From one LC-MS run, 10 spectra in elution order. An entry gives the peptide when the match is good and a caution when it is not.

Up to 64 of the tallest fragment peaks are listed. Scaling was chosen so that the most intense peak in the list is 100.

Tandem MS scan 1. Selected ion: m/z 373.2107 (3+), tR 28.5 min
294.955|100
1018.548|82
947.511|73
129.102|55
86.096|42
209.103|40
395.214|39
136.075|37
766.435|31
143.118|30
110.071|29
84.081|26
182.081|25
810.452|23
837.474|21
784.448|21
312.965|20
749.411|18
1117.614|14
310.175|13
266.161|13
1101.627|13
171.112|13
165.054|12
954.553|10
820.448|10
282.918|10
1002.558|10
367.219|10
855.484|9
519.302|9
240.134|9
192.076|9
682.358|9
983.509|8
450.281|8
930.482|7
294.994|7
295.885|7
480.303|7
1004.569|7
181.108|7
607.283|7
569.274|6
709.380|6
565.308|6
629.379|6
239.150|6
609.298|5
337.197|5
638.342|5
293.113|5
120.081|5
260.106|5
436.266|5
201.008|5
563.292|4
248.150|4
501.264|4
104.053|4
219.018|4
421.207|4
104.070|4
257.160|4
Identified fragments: 1018.548 is y8 | 947.511 is y7 | 86.096 is immonium L/I | 136.075 is immonium Y | 143.118 is a2 | 110.071 is immonium H | 84.081 is immonium K-NH3 | 182.081 is y1 | 810.452 is y6 | 1117.614 is prec | 310.175 is y2 | 171.112 is b2 | 682.358 is y5 | 450.281 is internal-AHKI | 930.482 is y7-NH3 | 569.274 is y4 | 337.197 is internal-AHK | 436.266 is b4 | 501.264 is y8-NH3++ | 104.053 is immonium M | 421.207 is y3-NH3
First choice: VAHKIMQKY
Confidence: 99%
Bond coverage: 7 of 8 | Residues the ladder does not order: M6-Q7

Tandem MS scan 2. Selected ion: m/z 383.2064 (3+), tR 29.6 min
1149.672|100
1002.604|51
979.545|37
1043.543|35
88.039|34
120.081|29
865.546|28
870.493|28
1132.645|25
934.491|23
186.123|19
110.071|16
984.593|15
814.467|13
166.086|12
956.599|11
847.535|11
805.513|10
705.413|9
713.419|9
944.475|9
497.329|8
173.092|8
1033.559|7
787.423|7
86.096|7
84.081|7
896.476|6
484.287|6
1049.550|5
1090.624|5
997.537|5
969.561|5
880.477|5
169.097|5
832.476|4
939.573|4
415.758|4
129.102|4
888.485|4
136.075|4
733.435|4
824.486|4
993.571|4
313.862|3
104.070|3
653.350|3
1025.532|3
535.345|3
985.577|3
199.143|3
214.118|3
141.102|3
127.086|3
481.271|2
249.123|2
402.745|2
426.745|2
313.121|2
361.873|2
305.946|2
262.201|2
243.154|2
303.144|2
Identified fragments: 120.081 is immonium F | 870.493 is y7-CH4SO | 934.491 is y7 | 186.123 is a2 | 110.071 is immonium H | 166.086 is y1 | 1033.559 is y8 | 86.096 is immonium L/I | 84.081 is immonium K-NH3 | 969.561 is y8-CH4SO | 733.435 is y6-CH4SO | 214.118 is b2 | 249.123 is y2-CH4SO | 313.121 is y2 | 361.873 is prec-CH4SO+++
First choice: NVHRIKSM[Oxidation]F
Confidence: 90%
Bond coverage: 4 of 8 | Residues the ladder does not order: H3-S7
Likely also present: RAIRPPRHF, 3+, precursor 383.90. Ions: 303.144 is y2 | 497.329 is b4 | 653.350 is y5 | 847.535 is b7 | 984.593 is b8 | 993.571 is y8

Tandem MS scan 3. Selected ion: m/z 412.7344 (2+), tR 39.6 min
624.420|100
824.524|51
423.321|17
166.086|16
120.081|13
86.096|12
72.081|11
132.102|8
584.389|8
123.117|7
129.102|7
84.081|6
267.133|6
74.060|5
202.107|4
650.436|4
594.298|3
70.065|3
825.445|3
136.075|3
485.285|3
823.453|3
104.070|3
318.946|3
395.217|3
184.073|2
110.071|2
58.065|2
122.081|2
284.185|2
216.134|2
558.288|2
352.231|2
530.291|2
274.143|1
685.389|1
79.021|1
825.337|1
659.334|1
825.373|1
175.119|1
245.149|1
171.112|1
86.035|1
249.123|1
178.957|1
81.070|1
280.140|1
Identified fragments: 86.096 is immonium L/I | 72.081 is immonium V | 132.102 is y1 | 594.298 is b7 | 110.071 is immonium H | 280.140 is b3
First choice: AAHVSGAVL
Confidence: 80%
Could also be: AVLYM[Oxidation]VI - 10%

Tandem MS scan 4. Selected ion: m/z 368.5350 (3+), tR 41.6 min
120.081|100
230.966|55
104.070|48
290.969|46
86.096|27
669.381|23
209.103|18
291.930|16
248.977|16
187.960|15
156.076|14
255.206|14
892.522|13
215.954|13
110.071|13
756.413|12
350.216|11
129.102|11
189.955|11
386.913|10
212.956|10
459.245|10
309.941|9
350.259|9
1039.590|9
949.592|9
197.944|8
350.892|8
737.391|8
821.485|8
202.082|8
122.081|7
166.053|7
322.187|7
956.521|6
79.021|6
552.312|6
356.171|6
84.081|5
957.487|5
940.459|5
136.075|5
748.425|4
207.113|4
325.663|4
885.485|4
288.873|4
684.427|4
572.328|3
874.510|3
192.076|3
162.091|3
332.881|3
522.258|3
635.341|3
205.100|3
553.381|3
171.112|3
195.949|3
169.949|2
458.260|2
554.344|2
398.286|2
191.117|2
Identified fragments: 120.081 is immonium F | 86.096 is immonium L/I | 892.522 is y8-CH4SO | 110.071 is immonium H | 821.485 is y7-CH4SO | 166.053 is y1 | 322.187 is internal-AHI | 956.521 is y8 | 356.171 is b3 | 84.081 is immonium K-NH3 | 748.425 is y6 | 885.485 is y7 | 684.427 is y6-CH4SO | 522.258 is y4 | 635.341 is y5 | 458.260 is y4-CH4SO | 191.117 is a2
First choice: FAHIIKEVM[Oxidation]
Confidence: 99%
Bond coverage: 6 of 8 | Residues the ladder does not order: K6-V8

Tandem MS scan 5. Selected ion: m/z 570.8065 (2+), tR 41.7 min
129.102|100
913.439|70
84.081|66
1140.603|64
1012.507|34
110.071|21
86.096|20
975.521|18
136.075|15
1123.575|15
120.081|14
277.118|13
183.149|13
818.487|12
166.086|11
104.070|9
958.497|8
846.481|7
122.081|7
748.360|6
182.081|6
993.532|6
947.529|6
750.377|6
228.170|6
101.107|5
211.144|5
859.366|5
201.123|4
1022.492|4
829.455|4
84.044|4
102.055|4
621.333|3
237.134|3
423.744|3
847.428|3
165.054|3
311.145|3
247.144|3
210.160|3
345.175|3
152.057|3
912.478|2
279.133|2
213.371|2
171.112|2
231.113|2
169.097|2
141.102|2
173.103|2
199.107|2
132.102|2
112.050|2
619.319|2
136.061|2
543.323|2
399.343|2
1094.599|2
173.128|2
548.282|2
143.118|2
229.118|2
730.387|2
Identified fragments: 913.439 is y7 | 84.081 is immonium K-NH3 | 1140.603 is prec | 1012.507 is y8 | 975.521 is b8 | 136.075 is immonium Y | 120.081 is immonium F | 277.118 is y2-H2O | 818.487 is a7 | 166.086 is y1 | 958.497 is b8-NH3 | 846.481 is b7 | 947.529 is a8 | 750.377 is y6 | 228.170 is b2 | 101.107 is a1 | 211.144 is b2-NH3 | 829.455 is b7-NH3 | 84.044 is immonium E-H2O | 102.055 is immonium E | 621.333 is y5 | 423.744 is b7++ | 210.160 is b2-H2O | 548.282 is internal-VYER | 730.387 is b6-NH3
First choice: KVYERAVEF
Confidence: 99%
Bond coverage: 6 of 8 | Residues the ladder does not order: R5-V7

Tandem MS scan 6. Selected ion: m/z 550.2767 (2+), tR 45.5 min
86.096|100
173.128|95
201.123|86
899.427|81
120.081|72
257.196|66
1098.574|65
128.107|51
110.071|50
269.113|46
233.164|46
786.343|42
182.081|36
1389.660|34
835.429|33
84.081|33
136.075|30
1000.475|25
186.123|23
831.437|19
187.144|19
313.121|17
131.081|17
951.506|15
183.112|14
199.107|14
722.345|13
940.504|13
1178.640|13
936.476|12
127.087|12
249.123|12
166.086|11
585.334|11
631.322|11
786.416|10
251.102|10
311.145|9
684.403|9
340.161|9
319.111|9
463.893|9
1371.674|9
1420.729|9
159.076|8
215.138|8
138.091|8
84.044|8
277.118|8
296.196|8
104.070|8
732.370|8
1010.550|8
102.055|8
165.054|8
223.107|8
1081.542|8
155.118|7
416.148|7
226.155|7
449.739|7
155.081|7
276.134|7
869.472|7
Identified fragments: 86.096 is immonium L/I | 173.128 is a2 | 201.123 is b2 | 899.427 is y7 | 269.113 is y2 | 786.343 is y6 | 182.081 is y1 | 835.429 is y7-CH4SO | 136.075 is immonium Y | 1000.475 is y8 | 831.437 is b7 | 187.144 is internal-TI-CO | 183.112 is b2-H2O | 722.345 is y6-CH4SO | 936.476 is y8-CH4SO | 585.334 is b5 | 251.102 is y2-H2O | 684.403 is b6 | 215.138 is internal-TI | 296.196 is b3-H2O | 416.148 is y3
First choice: VTIDRVM[Oxidation]SY
Confidence: 99%
Bond coverage: 7 of 8 | Residues the ladder does not order: D4-R5

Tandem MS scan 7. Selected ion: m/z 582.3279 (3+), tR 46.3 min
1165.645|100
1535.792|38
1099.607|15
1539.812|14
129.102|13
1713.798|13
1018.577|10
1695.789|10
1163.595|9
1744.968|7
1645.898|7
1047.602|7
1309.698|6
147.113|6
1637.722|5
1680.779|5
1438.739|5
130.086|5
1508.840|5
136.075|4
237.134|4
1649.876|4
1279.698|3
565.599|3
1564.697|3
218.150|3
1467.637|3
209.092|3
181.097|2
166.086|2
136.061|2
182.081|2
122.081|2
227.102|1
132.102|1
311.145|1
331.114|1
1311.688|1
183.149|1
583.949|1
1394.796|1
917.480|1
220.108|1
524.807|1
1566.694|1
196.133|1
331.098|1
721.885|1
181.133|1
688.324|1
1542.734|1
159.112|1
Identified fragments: 129.102 is y1-H2O | 1744.968 is prec | 1645.898 is y14 | 147.113 is y1 | 130.086 is y1-NH3 | 1508.840 is y13 | 237.134 is b2 | 1279.698 is b11-H2O | 1394.796 is y12
First choice: VHNTLSFQTLRTTVK
Confidence: 90%
Bond coverage: 4 of 14 | Residues the ladder does not order: T4-V14

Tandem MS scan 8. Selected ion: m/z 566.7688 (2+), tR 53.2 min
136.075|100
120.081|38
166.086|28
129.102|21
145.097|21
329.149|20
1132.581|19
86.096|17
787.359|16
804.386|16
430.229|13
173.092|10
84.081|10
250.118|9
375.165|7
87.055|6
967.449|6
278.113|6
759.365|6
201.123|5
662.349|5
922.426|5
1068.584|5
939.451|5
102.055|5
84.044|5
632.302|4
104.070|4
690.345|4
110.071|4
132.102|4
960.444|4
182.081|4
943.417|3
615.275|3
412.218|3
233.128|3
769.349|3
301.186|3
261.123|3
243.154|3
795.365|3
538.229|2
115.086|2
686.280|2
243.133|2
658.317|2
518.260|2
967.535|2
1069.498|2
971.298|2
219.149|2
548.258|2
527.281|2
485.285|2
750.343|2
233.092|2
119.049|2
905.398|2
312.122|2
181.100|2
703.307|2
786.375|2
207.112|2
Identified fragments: 136.075 is immonium Y | 120.081 is immonium F | 166.086 is y1 | 145.097 is a2 | 329.149 is y2 | 787.359 is b7-NH3 | 804.386 is b7 | 430.229 is b4 | 173.092 is b2 | 84.081 is immonium K-NH3 | 250.118 is internal-YN-CO | 375.165 is internal-PYN | 87.055 is immonium N | 967.449 is b8 | 278.113 is internal-YN | 662.349 is a6 | 939.451 is a8 | 102.055 is immonium E | 84.044 is immonium E-H2O | 690.345 is b6 | 960.444 is y7 | 943.417 is y7-NH3 | 412.218 is b4-H2O | 233.128 is internal-PY-CO | 301.186 is b3 | 261.123 is internal-PY | 538.229 is internal-PYNY | 686.280 is y5-NH3 | 518.260 is internal-KEPY | 527.281 is b5 | 703.307 is y5 | 786.375 is b7-H2O
First choice: TAKEPYNYF
Confidence: 99%
Bond coverage: 7 of 8 | Residues the ladder does not order: T1-A2

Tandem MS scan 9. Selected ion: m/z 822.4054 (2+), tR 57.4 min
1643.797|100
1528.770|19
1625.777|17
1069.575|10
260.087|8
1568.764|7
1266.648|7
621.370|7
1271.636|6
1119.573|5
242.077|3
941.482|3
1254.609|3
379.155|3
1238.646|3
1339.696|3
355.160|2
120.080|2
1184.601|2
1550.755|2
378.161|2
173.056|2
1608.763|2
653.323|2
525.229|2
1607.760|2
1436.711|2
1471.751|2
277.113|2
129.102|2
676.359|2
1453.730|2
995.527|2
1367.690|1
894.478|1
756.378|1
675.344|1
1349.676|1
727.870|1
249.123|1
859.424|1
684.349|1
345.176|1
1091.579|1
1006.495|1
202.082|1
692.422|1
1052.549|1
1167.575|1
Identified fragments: 1643.797 is prec | 1528.770 is y14 | 1069.575 is y9 | 260.087 is b3 | 1568.764 is b14 | 1266.648 is b11 | 1271.636 is y11 | 1119.573 is b10 | 242.077 is b3-H2O | 941.482 is y8 | 1254.609 is y11-NH3 | 1238.646 is a11 | 1339.696 is a12 | 355.160 is b4-H2O | 120.080 is immonium F | 1184.601 is y10 | 1550.755 is b14-H2O | 378.161 is y4 | 173.056 is b2 | 525.229 is y5 | 1436.711 is b13-H2O | 1471.751 is y13 | 277.113 is y3 | 1453.730 is y13-H2O | 1367.690 is b12 | 756.378 is y14-NH3++ | 675.344 is b12-H2O++ | 1349.676 is b12-H2O | 727.870 is b13++ | 249.123 is internal-FT | 859.424 is b8 | 684.349 is b12++ | 345.176 is internal-GSLS | 1091.579 is a10 | 1006.495 is b9 | 202.082 is internal-SN | 1052.549 is y9-NH3 | 1167.575 is y10-NH3
First choice: DGSLSDKRFLFTSNG
Confidence: 99%
Bond coverage: 14 of 14 | Residues the ladder does not order: none

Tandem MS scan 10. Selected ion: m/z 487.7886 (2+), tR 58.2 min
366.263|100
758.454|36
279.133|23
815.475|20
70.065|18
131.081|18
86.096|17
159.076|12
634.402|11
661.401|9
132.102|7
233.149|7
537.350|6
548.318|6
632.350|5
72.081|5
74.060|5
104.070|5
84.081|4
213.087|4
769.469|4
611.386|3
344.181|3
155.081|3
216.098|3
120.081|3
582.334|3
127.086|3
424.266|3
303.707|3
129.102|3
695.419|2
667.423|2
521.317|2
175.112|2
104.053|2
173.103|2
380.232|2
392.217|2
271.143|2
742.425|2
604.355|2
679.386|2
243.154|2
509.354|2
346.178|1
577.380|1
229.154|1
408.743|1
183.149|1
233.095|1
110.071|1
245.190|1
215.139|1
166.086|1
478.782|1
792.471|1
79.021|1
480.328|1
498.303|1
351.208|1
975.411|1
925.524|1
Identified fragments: 86.096 is immonium L/I | 132.102 is y1 | 233.149 is y2 | 72.081 is immonium V | 74.060 is immonium T | 84.081 is immonium K-NH3 | 611.386 is b6 | 104.053 is immonium M | 742.425 is b7 | 346.178 is y3-H2O | 215.139 is y2-H2O | 478.782 is prec-H2O++ | 498.303 is b5
First choice: KAQVALMTL
Confidence: 90%
Bond coverage: 4 of 8 | Residues the ladder does not order: K1-A5

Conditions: The study's record names Homo sapiens and Human immunodeficiency virus 1. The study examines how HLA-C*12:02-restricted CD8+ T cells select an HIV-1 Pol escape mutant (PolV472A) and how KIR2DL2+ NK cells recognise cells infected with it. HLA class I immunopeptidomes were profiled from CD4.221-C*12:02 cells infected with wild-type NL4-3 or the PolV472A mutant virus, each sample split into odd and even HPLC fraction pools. The peptides were analyzed without enzymatic digestion. The spectra were recorded on Q Exactive HF.